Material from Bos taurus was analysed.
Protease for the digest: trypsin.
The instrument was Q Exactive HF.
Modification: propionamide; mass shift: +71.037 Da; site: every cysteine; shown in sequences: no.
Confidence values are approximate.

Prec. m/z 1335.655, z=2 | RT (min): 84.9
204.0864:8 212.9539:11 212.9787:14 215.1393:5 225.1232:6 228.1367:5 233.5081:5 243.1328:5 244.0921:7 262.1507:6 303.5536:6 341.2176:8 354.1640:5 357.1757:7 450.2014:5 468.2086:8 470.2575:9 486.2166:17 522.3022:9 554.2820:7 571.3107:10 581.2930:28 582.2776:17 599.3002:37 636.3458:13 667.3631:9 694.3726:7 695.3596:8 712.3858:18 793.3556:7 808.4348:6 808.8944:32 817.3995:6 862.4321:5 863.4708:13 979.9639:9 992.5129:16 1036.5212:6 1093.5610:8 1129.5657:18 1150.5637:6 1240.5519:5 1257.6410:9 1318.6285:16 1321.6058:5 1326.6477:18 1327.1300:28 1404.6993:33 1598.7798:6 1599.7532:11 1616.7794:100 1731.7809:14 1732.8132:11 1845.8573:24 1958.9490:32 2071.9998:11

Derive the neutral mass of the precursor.
Neutral mass = 2 × (m/z − 1.00728) = 2669.295 Da.

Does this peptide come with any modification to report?
None.

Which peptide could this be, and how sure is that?
EIENLILNDPDFQHENLNFLSR
Confidence: 0.99

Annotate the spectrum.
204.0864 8 n/a
212.9539 11 n/a
212.9787 14 n/a
215.1393 5 a2
225.1232 6 b2-H2O
228.1367 5 n/a
233.5081 5 n/a
243.1328 5 b2
244.0921 7 EN internal
262.1507 6 y2
303.5536 6 n/a
341.2176 8 NLI internal
354.1640 5 b3-H2O
357.1757 7 IEN internal
450.2014 5 n/a
468.2086 8 b4-H2O
470.2575 9 IENL internal
486.2166 17 b4
522.3022 9 y4
554.2820 7 n/a
571.3107 10 a5
581.2930 28 b5-H2O
582.2776 17 b5-NH3
599.3002 37 b5
636.3458 13 y5
667.3631 9 n/a
694.3726 7 b6-H2O
695.3596 8 b6-NH3
712.3858 18 b6
793.3556 7 n/a
808.4348 6 b7-NH3
808.8944 32 y13^2
817.3995 6 n/a
862.4321 5 n/a
863.4708 13 y7
979.9639 9 y16^2
992.5129 16 y8
1036.5212 6 y17^2
1093.5610 8 n/a
1129.5657 18 y9
1150.5637 6 n/a
1240.5519 5 n/a
1257.6410 9 y10
1318.6285 16 n/a
1321.6058 5 n/a
1326.6477 18 prec-H2O^2
1327.1300 28 prec-NH3^2
1404.6993 33 y11
1598.7798 6 y13-H2O
1599.7532 11 y13-NH3
1616.7794 100 y13
1731.7809 14 y14
1732.8132 11 n/a
1845.8573 24 y15
1958.9490 32 y16
2071.9998 11 y17

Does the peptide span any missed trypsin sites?
No.

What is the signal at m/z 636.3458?
m/z 636.3458 is labelled y5, which refers to the last 5 residues (NFLSR), charge 1+.